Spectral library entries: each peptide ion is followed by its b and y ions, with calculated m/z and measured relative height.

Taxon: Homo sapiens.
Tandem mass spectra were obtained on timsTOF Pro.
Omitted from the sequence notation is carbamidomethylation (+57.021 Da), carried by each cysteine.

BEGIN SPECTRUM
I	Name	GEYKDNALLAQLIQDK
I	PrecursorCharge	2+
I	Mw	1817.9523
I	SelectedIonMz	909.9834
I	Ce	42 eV
262.140 (I=0.63) (y2)
350.135 (I=0.37) (b3)
390.198 (I=0.51) (y3)
478.230 (I=0.80) (b4)
503.282 (I=0.29) (y4)
593.257 (I=0.73) (b5)
616.366 (I=0.65) (y5)
707.299 (I=0.97) (b6)
744.425 (I=0.14) (y6)
778.337 (I=0.56) (b7)
815.462 (I=1.00) (y7)
891.421 (I=0.15) (b8)
928.546 (I=0.29) (y8)
1004.505 (I=0.65) (b9)
1041.630 (I=0.47) (y9)
1075.542 (I=0.81) (b10)
1112.667 (I=0.49) (y10)
1203.600 (I=0.13) (b11)
1316.684 (I=0.34) (b12)
1341.737 (I=0.56) (y12)
1429.769 (I=0.49) (b13)
1469.832 (I=0.32) (y13)
1557.827 (I=0.13) (b14)
END SPECTRUM

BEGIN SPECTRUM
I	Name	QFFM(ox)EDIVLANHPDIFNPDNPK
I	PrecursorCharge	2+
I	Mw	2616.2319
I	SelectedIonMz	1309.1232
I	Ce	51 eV
358.208 (I=0.70) (y3)
570.238 (I=0.30) (b4)
684.331 (I=1.00) (y6)
814.308 (I=0.49) (b6)
831.400 (I=0.78) (y7)
927.392 (I=0.58) (b7)
1059.510 (I=0.55) (y9)
1156.563 (I=0.67) (y10)
1293.622 (I=0.59) (y11)
1407.665 (I=0.53) (y12)
1461.683 (I=0.54) (b12)
1478.702 (I=0.58) (y13)
END SPECTRUM

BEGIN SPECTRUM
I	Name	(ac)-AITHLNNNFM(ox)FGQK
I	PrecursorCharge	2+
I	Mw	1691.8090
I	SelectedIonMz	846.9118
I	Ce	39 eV
328.187 (I=0.26) (b3)
332.193 (I=0.64) (y3)
465.246 (I=0.34) (b4)
479.261 (I=0.67) (y4)
578.330 (I=0.88) (b5)
626.297 (I=0.39) (y5)
692.373 (I=0.28) (b6)
773.365 (I=1.00) (y6)
806.416 (I=0.71) (b7)
887.408 (I=0.37) (y7)
920.458 (I=0.51) (b8)
1067.527 (I=0.38) (b9)
1115.494 (I=0.61) (y9)
1228.578 (I=0.57) (y10)
1365.637 (I=0.60) (y11)
1466.685 (I=0.18) (y12)
END SPECTRUM

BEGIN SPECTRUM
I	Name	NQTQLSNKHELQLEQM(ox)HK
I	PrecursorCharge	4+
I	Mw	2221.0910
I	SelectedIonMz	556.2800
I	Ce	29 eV
284.172 (I=0.23) (y2)
401.200 (I=0.52) (y6 2+)
431.207 (I=1.00) (y3)
465.229 (I=0.35) (y7 2+)
521.771 (I=0.46) (y8 2+)
559.266 (I=0.58) (y4)
585.299 (I=0.22) (b5)
586.292 (I=0.59) (y9 2+)
672.331 (I=0.63) (b6)
688.308 (I=0.34) (y5)
775.891 (I=0.31) (y12 2+)
786.374 (I=0.18) (b7)
801.392 (I=0.46) (y6)
819.407 (I=0.27) (y13 2+)
875.949 (I=0.37) (y14 2+)
914.469 (I=0.17) (b8)
929.451 (I=0.32) (y7)
1042.535 (I=0.15) (y8)
1171.578 (I=0.08) (y9)
1308.636 (I=0.14) (y10)
END SPECTRUM

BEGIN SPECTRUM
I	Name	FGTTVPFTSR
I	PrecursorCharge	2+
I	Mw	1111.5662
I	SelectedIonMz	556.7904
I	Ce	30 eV
205.097 (I=0.14) (b2)
262.151 (I=0.20) (y2)
363.199 (I=0.16) (y3)
407.193 (I=0.14) (b4)
510.267 (I=0.35) (y4)
607.320 (I=1.00) (y5)
706.388 (I=0.21) (y6)
807.436 (I=0.21) (y7)
908.484 (I=0.15) (y8)
965.505 (I=0.24) (y9)
END SPECTRUM

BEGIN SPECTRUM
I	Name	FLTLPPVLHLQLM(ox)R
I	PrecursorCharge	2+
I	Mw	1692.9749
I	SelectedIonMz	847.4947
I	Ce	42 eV
261.160 (I=1.00) (b2)
362.207 (I=0.91) (b3)
435.238 (I=0.39) (y3)
475.292 (I=0.51) (b4)
563.297 (I=0.45) (y4)
572.344 (I=0.42) (b5)
669.397 (I=0.18) (b6)
768.465 (I=0.36) (b7)
813.440 (I=0.31) (y6)
881.549 (I=0.26) (b8)
926.524 (I=0.34) (y7)
1025.592 (I=0.09) (y8)
1122.645 (I=0.42) (y9)
1219.698 (I=0.86) (y10)
1259.751 (I=0.23) (b11)
1433.830 (I=0.20) (y12)
END SPECTRUM

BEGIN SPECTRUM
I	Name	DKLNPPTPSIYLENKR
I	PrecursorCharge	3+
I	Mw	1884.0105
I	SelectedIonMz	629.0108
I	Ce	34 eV
357.213 (I=0.19) (b3)
383.708 (I=0.32) (b7 2+)
417.257 (I=0.32) (y3)
471.256 (I=0.37) (b4)
475.751 (I=0.21) (b9 2+)
532.293 (I=0.21) (b10 2+)
546.299 (I=0.14) (y4)
560.311 (I=0.20) (y9 2+)
568.309 (I=0.29) (b5)
659.362 (I=0.15) (y11 2+)
659.383 (I=0.10) (y5)
707.888 (I=1.00) (y12 2+)
766.409 (I=0.11) (b7)
822.447 (I=0.18) (y6)
935.531 (I=0.15) (y7)
950.494 (I=0.04) (b9)
1022.563 (I=0.04) (y8)
1317.716 (I=0.09) (y11)
END SPECTRUM

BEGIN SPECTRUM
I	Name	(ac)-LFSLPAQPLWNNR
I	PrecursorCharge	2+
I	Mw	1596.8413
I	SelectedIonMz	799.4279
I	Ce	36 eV
289.162 (I=0.17) (y2)
303.170 (I=0.17) (b2)
390.202 (I=1.00) (b3)
403.205 (I=0.14) (y3)
503.286 (I=0.10) (b4)
589.284 (I=0.28) (y4)
600.339 (I=0.16) (b5)
671.376 (I=0.08) (b6)
702.368 (I=0.09) (y5)
799.421 (I=0.54) (y6)
799.435 (I=0.15) (b7)
896.488 (I=0.09) (b8)
927.480 (I=0.23) (y7)
998.517 (I=0.10) (y8)
1095.569 (I=0.52) (y9)
1195.651 (I=0.06) (b10)
1208.653 (I=0.11) (y10)
1295.686 (I=0.05) (y11)
END SPECTRUM

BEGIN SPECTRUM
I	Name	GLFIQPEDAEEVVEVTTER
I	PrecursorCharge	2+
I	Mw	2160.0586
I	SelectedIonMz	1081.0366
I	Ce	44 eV
304.162 (I=0.29) (y2)
318.181 (I=0.67) (b3)
405.209 (I=0.21) (y3)
431.265 (I=0.49) (b4)
506.257 (I=0.27) (y4)
559.324 (I=1.00) (b5)
605.325 (I=0.19) (y5)
656.377 (I=0.23) (b6)
734.368 (I=0.33) (y6)
785.419 (I=0.22) (b7)
833.436 (I=0.34) (y7)
900.446 (I=0.21) (b8)
932.505 (I=0.16) (y8)
971.483 (I=0.19) (b9)
1061.547 (I=0.09) (y9)
1100.526 (I=0.11) (b10)
1261.627 (I=0.04) (y11)
1376.654 (I=0.08) (y12)
1427.705 (I=0.16) (b13)
1556.748 (I=0.08) (b14)
1602.749 (I=0.12) (y14)
END SPECTRUM

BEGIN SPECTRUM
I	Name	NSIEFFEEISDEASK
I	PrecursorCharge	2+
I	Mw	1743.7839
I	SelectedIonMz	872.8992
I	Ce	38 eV
234.145 (I=0.71) (y2)
305.182 (I=0.88) (y3)
315.166 (I=0.60) (b3)
434.225 (I=0.97) (y4)
444.209 (I=0.76) (b4)
549.251 (I=0.64) (y5)
591.277 (I=0.60) (b5)
636.284 (I=0.93) (y6)
749.368 (I=0.17) (y7)
878.410 (I=1.00) (y8)
996.431 (I=0.51) (b8)
1007.453 (I=0.64) (y9)
1154.521 (I=0.47) (y10)
1301.590 (I=0.62) (y11)
1430.632 (I=0.60) (y12)
END SPECTRUM

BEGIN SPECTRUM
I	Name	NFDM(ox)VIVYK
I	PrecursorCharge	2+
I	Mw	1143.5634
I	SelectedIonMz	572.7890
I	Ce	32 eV
262.119 (I=1.00) (b2)
310.176 (I=0.38) (y2)
377.146 (I=0.34) (b3)
409.245 (I=0.66) (y3)
522.329 (I=0.53) (y4)
524.181 (I=0.61) (b4)
621.397 (I=0.77) (y5)
623.249 (I=0.20) (b5)
768.432 (I=0.57) (y6)
835.402 (I=0.30) (b7)
883.459 (I=0.51) (y7)
1030.528 (I=0.09) (y8)
END SPECTRUM

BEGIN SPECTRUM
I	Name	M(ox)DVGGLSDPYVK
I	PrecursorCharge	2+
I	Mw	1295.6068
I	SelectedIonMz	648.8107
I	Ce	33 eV
246.181 (I=0.15) (y2)
263.070 (I=0.42) (b2)
362.138 (I=0.49) (b3)
409.245 (I=0.15) (y3)
476.181 (I=0.52) (b5)
506.297 (I=1.00) (y4)
589.265 (I=0.08) (b6)
621.324 (I=0.28) (y5)
708.356 (I=0.80) (y6)
791.324 (I=0.25) (b8)
821.440 (I=0.23) (y7)
878.462 (I=0.26) (y8)
935.483 (I=0.38) (y9)
1034.552 (I=0.07) (y10)
1149.579 (I=0.30) (y11)
END SPECTRUM

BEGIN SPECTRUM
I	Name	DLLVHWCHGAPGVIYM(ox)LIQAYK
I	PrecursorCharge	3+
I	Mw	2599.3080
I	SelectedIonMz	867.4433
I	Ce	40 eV
229.118 (I=0.62) (b2)
342.202 (I=0.33) (b3)
441.741 (I=0.47) (y7 2+)
509.272 (I=0.26) (y4)
523.273 (I=0.57) (y8 2+)
531.253 (I=0.50) (b8 2+)
559.764 (I=0.47) (b9 2+)
578.330 (I=0.43) (b5)
595.282 (I=0.56) (b10 2+)
622.356 (I=0.29) (y5)
672.319 (I=0.29) (b12 2+)
706.386 (I=0.87) (y12 2+)
721.854 (I=0.39) (b13 2+)
741.905 (I=0.54) (y13 2+)
764.409 (I=0.23) (b6)
778.396 (I=0.47) (b14 2+)
859.927 (I=0.47) (b15 2+)
924.440 (I=0.61) (b7)
1012.000 (I=0.38) (y17 2+)
1045.539 (I=0.45) (y8)
1046.529 (I=0.09) (b18 2+)
1118.520 (I=0.51) (b9)
1130.064 (I=1.00) (y19 2+)
1158.623 (I=0.22) (y9)
1186.606 (I=0.10) (y20 2+)
1189.557 (I=0.36) (b10)
1227.609 (I=0.18) (b21 2+)
1411.765 (I=0.46) (y12)
1482.802 (I=0.33) (y13)
1555.784 (I=0.35) (b14)
END SPECTRUM

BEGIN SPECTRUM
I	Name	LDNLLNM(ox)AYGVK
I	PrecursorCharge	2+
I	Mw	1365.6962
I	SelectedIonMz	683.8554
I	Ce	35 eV
229.118 (I=0.26) (b2)
303.203 (I=0.25) (y3)
343.161 (I=0.24) (b3)
456.245 (I=0.14) (b4)
466.266 (I=0.53) (y4)
537.303 (I=0.39) (y5)
569.329 (I=0.15) (b5)
683.372 (I=0.21) (b6)
684.339 (I=0.08) (y6)
798.381 (I=1.00) (y7)
911.466 (I=0.62) (y8)
1024.550 (I=0.13) (y9)
1138.593 (I=0.12) (y10)
1253.620 (I=0.12) (y11)
END SPECTRUM